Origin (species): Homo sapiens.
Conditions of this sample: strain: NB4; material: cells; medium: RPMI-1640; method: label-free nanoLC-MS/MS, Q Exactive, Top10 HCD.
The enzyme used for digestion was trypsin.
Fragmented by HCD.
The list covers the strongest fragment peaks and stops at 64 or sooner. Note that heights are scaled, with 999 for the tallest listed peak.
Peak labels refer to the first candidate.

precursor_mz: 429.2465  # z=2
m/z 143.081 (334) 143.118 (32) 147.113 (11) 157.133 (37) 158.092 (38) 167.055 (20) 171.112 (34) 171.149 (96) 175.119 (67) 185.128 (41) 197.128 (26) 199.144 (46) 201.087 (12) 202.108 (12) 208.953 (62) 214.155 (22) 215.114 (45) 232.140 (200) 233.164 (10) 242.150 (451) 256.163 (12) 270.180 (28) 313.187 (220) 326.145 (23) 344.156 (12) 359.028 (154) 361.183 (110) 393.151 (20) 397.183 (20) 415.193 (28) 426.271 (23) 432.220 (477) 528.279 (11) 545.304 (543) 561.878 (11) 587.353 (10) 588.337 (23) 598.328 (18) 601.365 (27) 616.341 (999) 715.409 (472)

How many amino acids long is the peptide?
The peptide has 8 residues.

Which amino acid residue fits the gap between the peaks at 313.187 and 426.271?
Gap 113.084: leucine or isoleucine (L/I), residue mass 113.084.

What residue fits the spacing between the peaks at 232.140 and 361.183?
Observed 129.043, residue mass 129.043, matched to glutamate (E).

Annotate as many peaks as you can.
y1 +R	175.119
y2 +G	232.140
y3 +E	361.183
y4 +A	432.220
y5 +L	545.304
y6 +A	616.341
y7 +V	715.409
b1 +(carb)-V	143.081
b2 +V	242.150
b3 +A	313.187
b4 +L	426.271
y1-NH3	158.092
y2-NH3	215.114
y3-NH3	344.156
y4-NH3	415.193
y5-NH3	528.279
y6-H2O	598.328
a2	214.155
int VA-CO	143.118
int AL-CO	157.133
int VA	171.112
int AL	185.128
int AE	201.087
int ALA	256.163

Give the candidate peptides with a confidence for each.
1. (carb)-VVALAEGR (very strong)

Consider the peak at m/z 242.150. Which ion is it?
m/z 242.150 = b2; the first 2 residues (VV), charge 1+.

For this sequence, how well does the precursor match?
m/z (calc) = 429.2456; error = +2.1 ppm.